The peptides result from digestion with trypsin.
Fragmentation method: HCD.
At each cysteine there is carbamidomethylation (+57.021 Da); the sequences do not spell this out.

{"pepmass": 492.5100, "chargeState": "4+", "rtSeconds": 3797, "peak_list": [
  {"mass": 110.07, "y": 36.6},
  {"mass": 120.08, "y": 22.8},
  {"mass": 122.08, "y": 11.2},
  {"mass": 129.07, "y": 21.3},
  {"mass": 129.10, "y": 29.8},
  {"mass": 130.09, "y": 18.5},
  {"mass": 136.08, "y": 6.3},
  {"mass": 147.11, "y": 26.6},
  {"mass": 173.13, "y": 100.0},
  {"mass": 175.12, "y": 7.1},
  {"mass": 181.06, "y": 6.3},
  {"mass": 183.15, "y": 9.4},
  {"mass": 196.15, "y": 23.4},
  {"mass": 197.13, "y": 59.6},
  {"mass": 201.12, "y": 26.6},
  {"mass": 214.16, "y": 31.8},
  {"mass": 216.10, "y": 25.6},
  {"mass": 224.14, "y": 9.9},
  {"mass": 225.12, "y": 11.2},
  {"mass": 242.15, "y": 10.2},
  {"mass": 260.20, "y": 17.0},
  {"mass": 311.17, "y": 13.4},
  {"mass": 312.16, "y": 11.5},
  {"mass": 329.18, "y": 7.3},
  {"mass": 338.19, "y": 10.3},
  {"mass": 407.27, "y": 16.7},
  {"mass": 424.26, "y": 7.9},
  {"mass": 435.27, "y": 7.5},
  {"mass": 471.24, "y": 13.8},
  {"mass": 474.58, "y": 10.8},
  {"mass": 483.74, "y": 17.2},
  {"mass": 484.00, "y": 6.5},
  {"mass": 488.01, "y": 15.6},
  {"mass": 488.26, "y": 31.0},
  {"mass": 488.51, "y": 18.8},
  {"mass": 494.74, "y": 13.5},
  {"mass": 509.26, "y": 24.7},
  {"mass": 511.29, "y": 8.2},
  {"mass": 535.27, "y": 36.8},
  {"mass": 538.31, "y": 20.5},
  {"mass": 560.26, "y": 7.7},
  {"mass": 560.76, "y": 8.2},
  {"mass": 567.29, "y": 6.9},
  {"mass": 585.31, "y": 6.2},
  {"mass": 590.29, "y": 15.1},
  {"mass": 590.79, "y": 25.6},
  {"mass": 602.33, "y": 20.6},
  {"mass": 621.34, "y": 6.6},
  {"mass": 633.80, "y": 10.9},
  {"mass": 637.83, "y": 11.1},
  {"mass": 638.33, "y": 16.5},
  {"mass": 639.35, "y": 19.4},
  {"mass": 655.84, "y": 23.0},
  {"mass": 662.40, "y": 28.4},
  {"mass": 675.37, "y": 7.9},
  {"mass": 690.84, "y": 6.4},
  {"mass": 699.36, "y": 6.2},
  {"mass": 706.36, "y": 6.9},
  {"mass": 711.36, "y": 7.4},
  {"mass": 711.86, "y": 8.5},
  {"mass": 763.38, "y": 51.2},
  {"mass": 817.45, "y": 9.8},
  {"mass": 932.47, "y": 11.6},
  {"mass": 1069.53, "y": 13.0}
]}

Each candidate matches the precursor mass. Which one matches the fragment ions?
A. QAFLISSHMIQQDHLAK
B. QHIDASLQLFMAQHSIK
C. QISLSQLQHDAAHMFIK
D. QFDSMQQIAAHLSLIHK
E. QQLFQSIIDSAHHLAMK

C, QISLSQLQHDAAHMFIK. b and y ions matched in the spectrum: 1 for A, 2 for B, 15 for C, 2 for D and 1 for E.

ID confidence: probable, 90%
Explained peaks:
* 147.11 = y1
* 260.20 = y2
* 407.27 = y3
* 538.31 = y4
* 675.37 = y5
* 338.19 = y5^2
* 817.45 = y7
* 932.47 = y8
* 1069.53 = y9
* 535.27 = y9^2
* 655.84 = y11^2
* 763.38 = y13^2
* 509.26 = y13^3
* 242.15 = b2
* 329.18 = b3
* 129.10 = y1-H2O
* 130.09 = y1-NH3
* 590.29 = y10-H2O^2
* 590.79 = y10-NH3^2
* 711.36 = y12-NH3^2
* 224.14 = b2-H2O
* 225.12 = b2-NH3
* 311.17 = b3-H2O
* 312.16 = b3-NH3
* 424.26 = b4-H2O
* 511.29 = b5-H2O
* 639.35 = b6-H2O
* 637.83 = b12-H2O^2
* 638.33 = b12-NH3^2
* 706.36 = b13-H2O^2
* 214.16 = a2
* 488.01 = precursor-H2O^4
* 488.26 = precursor-NH3^4
* 173.13 = int(IS-CO)
* 201.12 = int(IS)
* 216.10 = int(SQ)
* 110.07 = imm(H)
* 120.08 = imm(F)
* 488.51 = precursor-NH3^4+i
* 711.86 = y12-NH3^2+i